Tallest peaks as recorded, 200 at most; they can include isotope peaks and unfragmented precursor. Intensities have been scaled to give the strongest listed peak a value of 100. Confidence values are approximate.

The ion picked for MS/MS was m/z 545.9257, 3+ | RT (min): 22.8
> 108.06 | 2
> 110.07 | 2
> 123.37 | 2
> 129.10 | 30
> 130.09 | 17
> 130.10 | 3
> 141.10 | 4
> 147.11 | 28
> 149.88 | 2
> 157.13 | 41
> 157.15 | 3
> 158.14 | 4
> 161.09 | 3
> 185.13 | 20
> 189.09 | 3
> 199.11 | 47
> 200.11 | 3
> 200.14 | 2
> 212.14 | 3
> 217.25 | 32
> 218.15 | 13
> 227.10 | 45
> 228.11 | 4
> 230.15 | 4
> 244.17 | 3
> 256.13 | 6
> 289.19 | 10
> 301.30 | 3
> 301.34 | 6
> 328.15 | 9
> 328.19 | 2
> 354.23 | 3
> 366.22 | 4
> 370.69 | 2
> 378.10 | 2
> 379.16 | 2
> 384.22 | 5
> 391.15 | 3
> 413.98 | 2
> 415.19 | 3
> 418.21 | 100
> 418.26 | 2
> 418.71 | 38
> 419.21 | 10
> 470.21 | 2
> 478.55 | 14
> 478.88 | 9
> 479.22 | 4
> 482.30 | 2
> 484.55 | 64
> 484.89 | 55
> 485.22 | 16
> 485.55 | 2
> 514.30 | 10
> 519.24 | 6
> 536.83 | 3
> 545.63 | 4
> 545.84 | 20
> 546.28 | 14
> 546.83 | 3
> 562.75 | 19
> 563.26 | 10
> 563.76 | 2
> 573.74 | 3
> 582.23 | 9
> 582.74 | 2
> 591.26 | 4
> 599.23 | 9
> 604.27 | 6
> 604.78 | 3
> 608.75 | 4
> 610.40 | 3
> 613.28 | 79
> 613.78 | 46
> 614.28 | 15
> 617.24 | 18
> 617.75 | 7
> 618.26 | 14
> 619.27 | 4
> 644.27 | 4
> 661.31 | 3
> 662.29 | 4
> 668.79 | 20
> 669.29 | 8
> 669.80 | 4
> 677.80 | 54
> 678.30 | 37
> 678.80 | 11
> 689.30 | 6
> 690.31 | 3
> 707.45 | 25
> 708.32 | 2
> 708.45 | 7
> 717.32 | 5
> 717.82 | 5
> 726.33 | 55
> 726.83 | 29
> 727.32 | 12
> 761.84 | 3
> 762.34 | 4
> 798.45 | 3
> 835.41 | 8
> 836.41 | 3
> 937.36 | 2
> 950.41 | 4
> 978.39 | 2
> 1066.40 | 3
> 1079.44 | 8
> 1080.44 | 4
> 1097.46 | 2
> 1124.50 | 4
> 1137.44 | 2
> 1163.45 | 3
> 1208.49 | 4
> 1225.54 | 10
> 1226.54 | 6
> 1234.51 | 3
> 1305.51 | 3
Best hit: LAPETSSDTRCGEAAK [99%]
Calculated mass: 1634.7570 Da
Error: -1.1 ppm
Explained intensity: 74%
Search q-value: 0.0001
Species: Mus musculus
Neutral mass: 1634.755 Da
What each peak is: 129.10 is y1-H2O, 130.09 is y1-NH3, 130.10 is y1-H2O M+1, 147.11 is y1, 157.13 is a2, 158.14 is a2 M+1, 161.09 is TS-CO internal, 185.13 is b2, 189.09 is TS internal, 199.11 is PE-CO internal, 200.11 is PE-CO internal M+1, 200.14 is y2-H2O, 218.15 is y2, 227.10 is PE internal, 228.11 is PE internal M+1, 289.19 is y3, 328.15 is PET internal, 391.15 is TSSD internal, 418.21 is y8++, 418.71 is y8++ M+1, 484.55 is y14+++, 484.89 is y14+++ M+1, 485.22 is y14+++ M+2, 485.55 is y14+++ M+3, 519.24 is y10++, 562.75 is y11++, 563.26 is y11++ M+1, 563.76 is y11++ M+2, 604.27 is y12-H2O++, 613.28 is y12++, 613.78 is y12++ M+1, 614.28 is y12++ M+2, 617.24 is PETSSD internal, 668.79 is y13-H2O++, 669.29 is y13-H2O++ M+1, 669.80 is y13-H2O++ M+2, 677.80 is y13++, 678.30 is y13++ M+1, 678.80 is y13++ M+2, 717.32 is y14-H2O++, 717.82 is y14-H2O++ M+1, 726.33 is y14++, 726.83 is y14++ M+1, 727.32 is y14++ M+2, 761.84 is y15++, 762.34 is y15++ M+1, 835.41 is y8, 836.41 is y8 M+1, 1124.50 is y11, 1225.54 is y12, 1226.54 is y12 M+1

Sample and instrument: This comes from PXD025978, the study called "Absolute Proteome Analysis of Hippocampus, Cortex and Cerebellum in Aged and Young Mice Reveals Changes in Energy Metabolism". Sample source (organism): Mus musculus. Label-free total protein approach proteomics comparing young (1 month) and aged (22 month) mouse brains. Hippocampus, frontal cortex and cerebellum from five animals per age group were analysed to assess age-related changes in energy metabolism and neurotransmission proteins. Recorded for this sample: strain: C57BL/10J; extract: SDS lysate, MED FASP LysC and trypsin digest. Proteins were subjected to digestion with trypsin. Which instrument and fragmentation? Q Exactive HF and HCD.